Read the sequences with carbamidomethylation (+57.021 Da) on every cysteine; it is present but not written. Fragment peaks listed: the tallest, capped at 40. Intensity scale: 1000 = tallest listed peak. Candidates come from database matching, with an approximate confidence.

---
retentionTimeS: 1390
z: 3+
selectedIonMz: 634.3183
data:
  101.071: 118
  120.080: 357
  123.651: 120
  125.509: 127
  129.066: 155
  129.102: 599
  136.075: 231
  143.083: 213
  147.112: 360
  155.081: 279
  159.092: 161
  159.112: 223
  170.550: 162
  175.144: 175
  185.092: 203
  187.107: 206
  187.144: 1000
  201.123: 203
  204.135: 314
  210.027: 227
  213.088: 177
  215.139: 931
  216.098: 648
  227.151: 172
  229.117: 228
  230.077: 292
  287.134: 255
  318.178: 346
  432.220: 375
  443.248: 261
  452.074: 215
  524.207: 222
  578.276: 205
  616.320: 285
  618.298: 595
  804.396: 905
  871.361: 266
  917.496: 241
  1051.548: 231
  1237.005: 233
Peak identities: 129.102: y1-H2O; 147.112: y1; 159.092: immonium W; 185.092: DP-CO internal; 187.107: y2-NH3; 187.144: a2; 201.123: IS internal; 204.135: y2; 213.088: DP internal; 215.139: b2; 216.098: NT internal; 229.117: ID internal; 230.077: DN internal; 318.178: y3; 432.220: y4; 443.248: b4; 618.298: y5; 804.396: y7; 917.496: y8
Possible identities:
1. ITIDPDNNTISVWNNGK (prob. 0.99)
PTMs: none
Elemental formula: C82H129N23O29
Monoisotopic mass: 1899.9327 Da
Bond coverage: 9 of 16
Precursor neutral mass: 1899.933 Da
Residues the ladder does not order: I1-T2, I3-D4, P5-T9, S11-V12

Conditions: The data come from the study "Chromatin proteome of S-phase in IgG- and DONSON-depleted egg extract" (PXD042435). The sample was taken from Xenopus laevis. Conditions of this sample: material: egg extract replicating chromatin; fraction: band 04. The digesting enzyme was trypsin. The mass spectrometer used for acquisition was Orbitrap Fusion Lumos.